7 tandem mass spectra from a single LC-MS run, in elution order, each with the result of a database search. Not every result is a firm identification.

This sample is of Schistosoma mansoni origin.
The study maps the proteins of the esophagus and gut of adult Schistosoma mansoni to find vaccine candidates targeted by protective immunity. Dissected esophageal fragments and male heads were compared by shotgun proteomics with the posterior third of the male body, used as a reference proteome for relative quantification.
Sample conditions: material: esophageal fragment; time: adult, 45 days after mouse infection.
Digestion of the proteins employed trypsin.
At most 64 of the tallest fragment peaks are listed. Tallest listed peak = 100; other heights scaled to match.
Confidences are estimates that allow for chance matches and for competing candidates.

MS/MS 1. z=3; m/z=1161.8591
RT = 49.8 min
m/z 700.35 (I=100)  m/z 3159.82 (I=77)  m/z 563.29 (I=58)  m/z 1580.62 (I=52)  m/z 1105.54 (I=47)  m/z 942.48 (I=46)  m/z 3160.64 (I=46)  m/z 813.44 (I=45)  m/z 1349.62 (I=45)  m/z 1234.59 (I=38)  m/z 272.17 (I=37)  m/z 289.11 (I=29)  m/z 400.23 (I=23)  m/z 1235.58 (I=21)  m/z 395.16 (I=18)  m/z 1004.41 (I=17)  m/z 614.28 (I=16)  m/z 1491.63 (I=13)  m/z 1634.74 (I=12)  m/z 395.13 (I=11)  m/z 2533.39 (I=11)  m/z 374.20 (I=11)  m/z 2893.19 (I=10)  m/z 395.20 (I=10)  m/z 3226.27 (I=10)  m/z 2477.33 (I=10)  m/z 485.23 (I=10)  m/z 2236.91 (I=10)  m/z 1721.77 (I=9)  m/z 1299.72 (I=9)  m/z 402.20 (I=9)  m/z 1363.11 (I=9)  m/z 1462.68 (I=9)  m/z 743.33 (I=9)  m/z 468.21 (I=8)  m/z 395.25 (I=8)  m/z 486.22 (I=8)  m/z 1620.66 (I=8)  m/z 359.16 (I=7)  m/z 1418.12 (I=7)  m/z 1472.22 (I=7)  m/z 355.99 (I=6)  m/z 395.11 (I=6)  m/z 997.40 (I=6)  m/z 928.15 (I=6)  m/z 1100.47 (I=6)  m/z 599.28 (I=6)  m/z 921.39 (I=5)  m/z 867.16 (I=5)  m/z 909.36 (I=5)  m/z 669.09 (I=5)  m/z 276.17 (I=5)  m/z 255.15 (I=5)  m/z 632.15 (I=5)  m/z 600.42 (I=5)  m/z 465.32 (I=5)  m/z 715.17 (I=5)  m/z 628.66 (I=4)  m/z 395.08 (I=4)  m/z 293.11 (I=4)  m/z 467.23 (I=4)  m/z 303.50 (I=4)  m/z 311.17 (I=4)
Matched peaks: 272.17 = y2+; 400.23 = y3+; 563.29 = y4+; 700.35 = y5+; 813.44 = y6+; 942.48 = y7+; 289.11 = b3+; 402.20 = b4+; 255.15 = y2-NH3+; 485.23 = b5-H2O+; 486.22 = b5-NH3+; 614.28 = b6-H2O+; 374.20 = a4+; 359.16 = int TEQ
Best candidate: SSNLTEQPDFKEEEESGNLDEC(cam)EIHYQPR picked at isotope +3, 85% or SSNLTEQPDFKEEEESGN(deam)LDEC(cam)EIHYQPR picked at isotope +2, 5%
The 1 Da shift has two readings: isotope or deamidation.
Modifications: carbamidomethylation on C22
Species: Schistosoma mansoni
Order taken from the database: S1-N3, T5-C22, P28-R29

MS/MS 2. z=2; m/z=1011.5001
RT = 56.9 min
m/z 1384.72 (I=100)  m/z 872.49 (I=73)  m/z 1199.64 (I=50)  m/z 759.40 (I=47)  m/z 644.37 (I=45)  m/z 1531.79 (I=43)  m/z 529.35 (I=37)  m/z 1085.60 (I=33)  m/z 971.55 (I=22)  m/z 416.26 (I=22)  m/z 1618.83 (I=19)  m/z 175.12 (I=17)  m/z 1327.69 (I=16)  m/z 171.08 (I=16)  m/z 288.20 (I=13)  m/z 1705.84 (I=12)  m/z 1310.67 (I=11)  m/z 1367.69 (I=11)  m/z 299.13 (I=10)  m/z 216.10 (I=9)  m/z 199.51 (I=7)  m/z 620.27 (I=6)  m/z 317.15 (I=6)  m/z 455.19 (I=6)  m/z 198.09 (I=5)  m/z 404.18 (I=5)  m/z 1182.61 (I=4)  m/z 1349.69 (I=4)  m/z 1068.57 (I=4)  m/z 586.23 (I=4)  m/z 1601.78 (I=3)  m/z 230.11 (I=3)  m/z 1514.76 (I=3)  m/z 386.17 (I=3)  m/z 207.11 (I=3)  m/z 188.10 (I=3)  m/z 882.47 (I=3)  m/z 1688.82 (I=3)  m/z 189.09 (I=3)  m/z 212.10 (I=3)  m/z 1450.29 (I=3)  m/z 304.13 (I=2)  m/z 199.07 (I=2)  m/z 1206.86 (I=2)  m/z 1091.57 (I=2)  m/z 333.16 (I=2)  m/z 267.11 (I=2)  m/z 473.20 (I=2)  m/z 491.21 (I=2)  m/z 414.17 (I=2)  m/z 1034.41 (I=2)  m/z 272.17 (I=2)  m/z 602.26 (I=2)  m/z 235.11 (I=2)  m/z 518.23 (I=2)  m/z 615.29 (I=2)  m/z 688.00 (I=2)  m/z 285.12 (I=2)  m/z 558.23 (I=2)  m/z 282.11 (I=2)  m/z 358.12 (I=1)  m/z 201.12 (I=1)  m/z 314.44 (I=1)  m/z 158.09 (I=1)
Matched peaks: 175.12 = y1+; 288.20 = y2+; 416.26 = y3+; 529.35 = y4+; 644.37 = y5+; 759.40 = y6+; 872.49 = y7+; 971.55 = y8+; 1085.60 = y9+; 1199.64 = y10+; 1327.69 = y11+; 1384.72 = y12+; 1531.79 = y13+; 1618.83 = y14+; 1705.84 = y15+; 189.09 = b2+; 317.15 = b3+; 404.18 = b4+; 491.21 = b5+; 158.09 = y1-NH3+; 1068.57 = y9-NH3+; 1182.61 = y10-NH3+; 1310.67 = y11-NH3+; 1367.69 = y12-NH3+; 1514.76 = y13-NH3+; 1688.82 = y15-NH3+; 171.08 = b2-H2O+; 299.13 = b3-H2O+; 386.17 = b4-H2O+; 473.20 = b5-H2O+; 620.27 = b6-H2O+; 1034.41 = b10-NH3+; 188.10 = int QS-CO; 198.09 = int QS-H2O; 207.11 = int SF-CO; 212.10 = int TQ-H2O; 216.10 = int QS; 230.11 = int TQ; 235.11 = int SF; 333.16 = int FGQ; 414.17 = int GQNN
Best candidate: STQSSFGQNNVIDDIQLR, 99%
Modifications: none
Order taken from the database: S1-T2

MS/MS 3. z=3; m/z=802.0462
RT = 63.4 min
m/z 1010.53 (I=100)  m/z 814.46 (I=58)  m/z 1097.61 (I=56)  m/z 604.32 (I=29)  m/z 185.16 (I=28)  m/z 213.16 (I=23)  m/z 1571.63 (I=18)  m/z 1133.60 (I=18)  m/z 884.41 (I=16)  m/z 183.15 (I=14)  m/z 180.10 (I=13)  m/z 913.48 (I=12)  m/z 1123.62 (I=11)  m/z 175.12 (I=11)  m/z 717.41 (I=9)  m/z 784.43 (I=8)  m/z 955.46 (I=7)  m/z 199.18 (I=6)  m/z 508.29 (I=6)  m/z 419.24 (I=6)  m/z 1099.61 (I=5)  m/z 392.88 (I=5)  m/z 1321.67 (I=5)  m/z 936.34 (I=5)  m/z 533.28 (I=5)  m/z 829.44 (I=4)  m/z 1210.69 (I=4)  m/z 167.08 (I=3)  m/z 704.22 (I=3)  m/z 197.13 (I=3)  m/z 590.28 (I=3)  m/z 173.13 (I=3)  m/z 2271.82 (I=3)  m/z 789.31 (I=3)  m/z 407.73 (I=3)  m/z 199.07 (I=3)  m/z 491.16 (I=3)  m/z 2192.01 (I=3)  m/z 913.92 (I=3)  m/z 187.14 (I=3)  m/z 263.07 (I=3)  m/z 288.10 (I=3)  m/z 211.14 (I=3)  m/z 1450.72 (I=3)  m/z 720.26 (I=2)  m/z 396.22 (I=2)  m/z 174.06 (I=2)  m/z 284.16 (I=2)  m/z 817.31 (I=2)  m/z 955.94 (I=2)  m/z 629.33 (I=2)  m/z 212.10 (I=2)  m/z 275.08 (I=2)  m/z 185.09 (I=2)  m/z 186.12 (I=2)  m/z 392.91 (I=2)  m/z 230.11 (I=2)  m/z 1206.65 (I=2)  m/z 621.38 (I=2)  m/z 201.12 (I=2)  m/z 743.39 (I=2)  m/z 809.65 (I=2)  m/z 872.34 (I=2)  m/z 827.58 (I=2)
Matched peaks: 175.12 = y1+; 508.29 = y4+; 621.38 = y5+; 784.43 = y6+; 913.48 = y7+; 1010.53 = y8+; 1123.62 = y9+; 213.16 = b2+; 629.33 = b5+; 1206.65 = y10-CH4SO+; 1450.72 = y12-CH4SO+; 185.16 = a2+; 590.28 = int PEYLS
Best candidate: VLIM(cam)DTC(cam)EDM(ox)IPEYLSFVR, 45% or VLIMD(cam)TC(cam)EDM(ox)IPEYLSFVR, 10% or (cam)-VLIMDTC(cam)EDM(ox)IPEYLSFVR, 10% or something unlisted, 35%
Too few site-determining ions to place the modification firmly.

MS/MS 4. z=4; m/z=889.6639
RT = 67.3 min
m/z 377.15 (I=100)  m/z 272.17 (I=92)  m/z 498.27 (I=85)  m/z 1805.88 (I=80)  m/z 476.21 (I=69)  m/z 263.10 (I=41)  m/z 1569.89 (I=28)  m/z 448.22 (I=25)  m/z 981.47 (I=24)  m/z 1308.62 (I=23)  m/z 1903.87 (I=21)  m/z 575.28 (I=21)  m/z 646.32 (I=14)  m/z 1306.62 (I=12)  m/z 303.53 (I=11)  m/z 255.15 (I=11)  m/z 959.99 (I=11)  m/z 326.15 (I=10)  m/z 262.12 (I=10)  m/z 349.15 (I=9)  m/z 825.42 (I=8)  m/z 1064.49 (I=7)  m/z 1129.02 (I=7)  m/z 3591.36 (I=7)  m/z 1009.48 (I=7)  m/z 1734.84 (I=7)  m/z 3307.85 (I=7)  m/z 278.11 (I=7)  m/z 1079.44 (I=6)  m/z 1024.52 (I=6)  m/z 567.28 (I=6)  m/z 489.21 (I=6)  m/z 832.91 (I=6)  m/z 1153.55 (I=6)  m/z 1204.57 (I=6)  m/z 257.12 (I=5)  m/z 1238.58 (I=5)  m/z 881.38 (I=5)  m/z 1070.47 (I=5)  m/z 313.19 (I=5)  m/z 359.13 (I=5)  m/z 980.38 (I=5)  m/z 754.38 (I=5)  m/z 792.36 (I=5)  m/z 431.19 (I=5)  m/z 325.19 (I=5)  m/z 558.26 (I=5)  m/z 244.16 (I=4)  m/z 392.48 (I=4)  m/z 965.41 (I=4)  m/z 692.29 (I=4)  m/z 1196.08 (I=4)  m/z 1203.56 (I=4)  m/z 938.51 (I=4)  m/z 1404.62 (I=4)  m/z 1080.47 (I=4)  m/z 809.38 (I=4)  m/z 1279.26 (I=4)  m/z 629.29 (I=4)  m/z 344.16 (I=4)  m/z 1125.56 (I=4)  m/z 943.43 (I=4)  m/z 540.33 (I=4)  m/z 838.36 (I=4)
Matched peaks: 272.17 = y2+; 498.27 = y4+; 980.38 = y8+; 1079.44 = y9+; 1404.62 = y12+; 1903.87 = y17+; 263.10 = b2+; 377.15 = b3+; 476.21 = b4+; 575.28 = b5+; 646.32 = b6+; 809.38 = b7+; 255.15 = y2-NH3+; 567.28 = y5-H3PO4+; 981.47 = y9-H3PO4+; 1734.84 = y16-H3PO4+; 1805.88 = y17-H3PO4+; 943.43 = y17-H2O++; 959.99 = y18-H3PO4++; 1064.49 = y19-NH3++; 359.13 = b3-H2O+; 558.26 = b5-NH3+; 629.29 = b6-NH3+; 792.36 = b7-NH3+; 349.15 = a3+; 448.22 = a4+; 257.12 = int QQ; 262.12 = int FN; 278.11 = int YN; 313.19 = int NVV; 326.15 = int NQT-H2O; 344.16 = int NQT; 489.21 = int QTMQ
Best candidate: DFNVVAYNQTMQQIAASNRPIDVNSNS(ph)PEPR, 95%
Modifications: phosphorylation on S27
Order taken from the database: D1-F2, N8-I14, A15-R19, P20-D22, N24-S27, P28-E29, P30-R31

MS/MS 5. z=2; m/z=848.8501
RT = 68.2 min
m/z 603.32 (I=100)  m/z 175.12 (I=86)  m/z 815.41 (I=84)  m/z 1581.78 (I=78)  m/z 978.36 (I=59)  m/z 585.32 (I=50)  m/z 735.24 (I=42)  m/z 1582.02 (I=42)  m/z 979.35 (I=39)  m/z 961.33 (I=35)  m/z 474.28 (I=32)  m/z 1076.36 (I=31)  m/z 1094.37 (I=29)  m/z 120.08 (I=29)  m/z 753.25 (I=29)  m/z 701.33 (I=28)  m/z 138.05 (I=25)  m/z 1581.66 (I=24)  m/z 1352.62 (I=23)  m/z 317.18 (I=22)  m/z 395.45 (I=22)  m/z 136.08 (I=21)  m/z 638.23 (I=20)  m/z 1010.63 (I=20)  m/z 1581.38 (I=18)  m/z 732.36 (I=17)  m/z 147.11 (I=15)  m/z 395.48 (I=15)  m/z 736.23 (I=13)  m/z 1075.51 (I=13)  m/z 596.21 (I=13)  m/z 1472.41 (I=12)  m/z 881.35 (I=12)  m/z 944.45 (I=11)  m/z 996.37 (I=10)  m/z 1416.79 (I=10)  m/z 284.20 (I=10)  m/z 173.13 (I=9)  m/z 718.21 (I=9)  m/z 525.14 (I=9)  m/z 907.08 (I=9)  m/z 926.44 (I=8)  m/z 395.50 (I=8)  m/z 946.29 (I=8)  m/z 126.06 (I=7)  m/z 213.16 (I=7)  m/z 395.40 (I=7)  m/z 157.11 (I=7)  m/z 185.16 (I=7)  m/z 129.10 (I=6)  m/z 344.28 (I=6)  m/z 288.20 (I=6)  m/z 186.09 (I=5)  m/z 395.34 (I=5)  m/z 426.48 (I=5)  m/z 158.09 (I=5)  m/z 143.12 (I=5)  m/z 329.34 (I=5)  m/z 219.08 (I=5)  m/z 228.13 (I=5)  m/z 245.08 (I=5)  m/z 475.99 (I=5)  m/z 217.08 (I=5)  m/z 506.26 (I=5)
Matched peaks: 175.12 = y1+; 288.20 = y2+; 474.28 = y3+; 603.32 = y4+; 815.41 = y6+; 944.45 = y7+; 1581.66 = y12+; 753.25 = b6+; 979.35 = b8+; 1094.37 = b9+; 157.11 = y1-H2O+; 158.09 = y1-NH3+; 585.32 = y4-H2O+; 701.33 = y5-NH3+; 926.44 = y7-H2O+; 735.24 = b6-H2O+; 736.23 = b6-NH3+; 961.33 = b8-H2O+; 1076.36 = b9-H2O+; 217.08 = int DE-CO; 228.13 = int QV; 245.08 = int DE
Best candidate: DGWQVEEPDEWLR with a calcium ion in place of two protons (+37.947 Da); the site is not settled, 90%
Species: Schistosoma mansoni

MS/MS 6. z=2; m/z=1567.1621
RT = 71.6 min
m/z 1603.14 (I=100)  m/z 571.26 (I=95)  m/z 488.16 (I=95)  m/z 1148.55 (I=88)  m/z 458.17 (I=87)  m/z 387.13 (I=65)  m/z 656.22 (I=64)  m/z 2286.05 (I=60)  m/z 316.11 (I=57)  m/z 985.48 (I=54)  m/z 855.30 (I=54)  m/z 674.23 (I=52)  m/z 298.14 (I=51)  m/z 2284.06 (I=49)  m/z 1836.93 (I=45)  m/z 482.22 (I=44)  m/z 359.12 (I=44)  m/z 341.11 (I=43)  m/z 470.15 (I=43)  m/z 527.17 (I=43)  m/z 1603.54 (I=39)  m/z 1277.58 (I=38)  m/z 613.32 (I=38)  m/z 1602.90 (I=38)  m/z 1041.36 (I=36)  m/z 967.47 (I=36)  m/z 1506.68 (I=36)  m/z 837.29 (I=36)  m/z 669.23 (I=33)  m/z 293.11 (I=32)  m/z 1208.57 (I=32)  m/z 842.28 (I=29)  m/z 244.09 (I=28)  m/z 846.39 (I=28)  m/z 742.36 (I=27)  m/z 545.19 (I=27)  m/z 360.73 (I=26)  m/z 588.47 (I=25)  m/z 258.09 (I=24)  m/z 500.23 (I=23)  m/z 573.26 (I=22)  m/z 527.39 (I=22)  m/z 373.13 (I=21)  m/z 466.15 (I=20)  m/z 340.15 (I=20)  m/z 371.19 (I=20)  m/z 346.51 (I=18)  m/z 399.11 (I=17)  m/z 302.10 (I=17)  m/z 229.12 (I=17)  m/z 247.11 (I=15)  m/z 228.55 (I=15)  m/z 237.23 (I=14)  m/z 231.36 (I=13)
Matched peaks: 669.23 = y6+; 855.30 = y8+; 1041.36 = y10+; 500.23 = b5+; 613.32 = b6+; 742.36 = b7+; 985.48 = b9+; 1148.55 = b10+; 1277.58 = b11+; 293.11 = y2-H2O+; 837.29 = y8-H2O+; 340.15 = b3-H2O+; 482.22 = b5-H2O+; 967.47 = b9-H2O+; 244.09 = int GEG; 302.10 = int EGD; 316.11 = int EGE; 359.12 = int GEGD; 371.19 = int DLAA; 373.13 = int EGEG
Best candidate: EDLAALEKDYEEVGVDSVEGEGEGDGEEY picked at isotope +1, 90%
Modifications: none
Species: Schistosoma mansoni
Order taken from the database: E1-A5, K8-D9, E12-E19, G20-E21, G22-E23, G24-Y29

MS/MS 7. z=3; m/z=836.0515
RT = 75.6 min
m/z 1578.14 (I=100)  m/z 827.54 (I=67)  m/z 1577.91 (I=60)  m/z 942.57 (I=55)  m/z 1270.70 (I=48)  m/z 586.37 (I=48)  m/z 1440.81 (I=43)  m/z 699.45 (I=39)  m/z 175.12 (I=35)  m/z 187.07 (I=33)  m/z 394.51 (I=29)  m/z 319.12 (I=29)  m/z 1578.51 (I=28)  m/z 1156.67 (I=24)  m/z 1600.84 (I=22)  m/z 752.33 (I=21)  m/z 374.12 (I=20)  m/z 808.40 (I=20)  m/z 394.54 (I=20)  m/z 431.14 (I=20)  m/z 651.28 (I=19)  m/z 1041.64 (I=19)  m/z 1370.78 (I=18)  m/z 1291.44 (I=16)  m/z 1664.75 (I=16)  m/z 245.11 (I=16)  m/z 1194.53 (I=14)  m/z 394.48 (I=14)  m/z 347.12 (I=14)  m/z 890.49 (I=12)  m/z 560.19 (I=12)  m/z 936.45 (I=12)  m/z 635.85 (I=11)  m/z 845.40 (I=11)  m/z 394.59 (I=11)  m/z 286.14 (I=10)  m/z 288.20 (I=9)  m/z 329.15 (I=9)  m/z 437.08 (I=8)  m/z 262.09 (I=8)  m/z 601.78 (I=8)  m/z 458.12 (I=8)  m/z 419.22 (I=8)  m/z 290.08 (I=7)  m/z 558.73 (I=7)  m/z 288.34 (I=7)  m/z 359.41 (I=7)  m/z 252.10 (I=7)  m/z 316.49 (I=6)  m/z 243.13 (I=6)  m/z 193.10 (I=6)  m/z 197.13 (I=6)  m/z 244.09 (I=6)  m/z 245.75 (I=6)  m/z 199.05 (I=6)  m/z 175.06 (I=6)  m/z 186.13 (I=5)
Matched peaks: 175.12 = y1+; 288.20 = y2+; 586.37 = y5+; 699.45 = y6+; 827.54 = y7+; 942.57 = y8+; 1041.64 = y9+; 1156.67 = y10+; 1270.70 = y11+; 635.85 = y11++; 1440.81 = y13+; 1600.84 = y14+; 374.12 = b3+; 431.14 = b4+; 560.19 = b5+; 187.07 = int GE; 262.09 = int EC(cam)-CO; 286.14 = int VGE; 290.08 = int EC(cam); 319.12 = int C(cam)W-CO; 329.15 = int VND; 347.12 = int C(cam)W
Best candidate: C(pyrocam)MVGEC(cam)WC(cam)AVNDVDKINLALR, 70% or something unlisted, 30%